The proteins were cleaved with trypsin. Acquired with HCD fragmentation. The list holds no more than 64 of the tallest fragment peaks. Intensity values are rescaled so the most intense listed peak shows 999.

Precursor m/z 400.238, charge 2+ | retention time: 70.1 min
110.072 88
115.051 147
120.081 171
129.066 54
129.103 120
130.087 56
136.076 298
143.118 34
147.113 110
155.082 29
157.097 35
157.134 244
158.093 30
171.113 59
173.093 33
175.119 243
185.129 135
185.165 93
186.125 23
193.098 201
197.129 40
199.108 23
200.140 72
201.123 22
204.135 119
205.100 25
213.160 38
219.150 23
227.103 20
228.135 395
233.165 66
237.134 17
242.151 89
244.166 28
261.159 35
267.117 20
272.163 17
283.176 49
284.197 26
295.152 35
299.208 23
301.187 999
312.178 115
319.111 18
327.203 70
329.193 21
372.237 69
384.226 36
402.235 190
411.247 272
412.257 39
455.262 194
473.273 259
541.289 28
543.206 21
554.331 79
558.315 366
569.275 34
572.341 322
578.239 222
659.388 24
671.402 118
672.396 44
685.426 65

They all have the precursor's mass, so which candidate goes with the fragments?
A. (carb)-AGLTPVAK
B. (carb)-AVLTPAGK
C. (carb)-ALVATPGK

The answer is C, (carb)-ALVATPGK. In terms of matched b and y ions, the counts are 3 for A, 6 for B and 10 for C.

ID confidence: firm
Ions assigned: b1+ (115.05), y1-H2O+ (129.10), y1-NH3+ (130.09), int VA-CO (143.12), y1+ (147.11), int PG (155.08), int VA (171.11), int AT (173.09), int LV-CO (185.17), y2-H2O+ (186.13), int TP (199.11), a2+ (200.14), y2+ (204.14), int LV (213.16), b2+ (228.14), int VAT (272.16), y3-H2O+ (283.18), int LVA (284.20), a3+ (299.21), y3+ (301.19), b3+ (327.20), y4-H2O+ (384.23), y4+ (402.24), y5-H2O+ (455.26), y5+ (473.27), y6-H2O+ (554.33), y6+ (572.34), y7+ (685.43)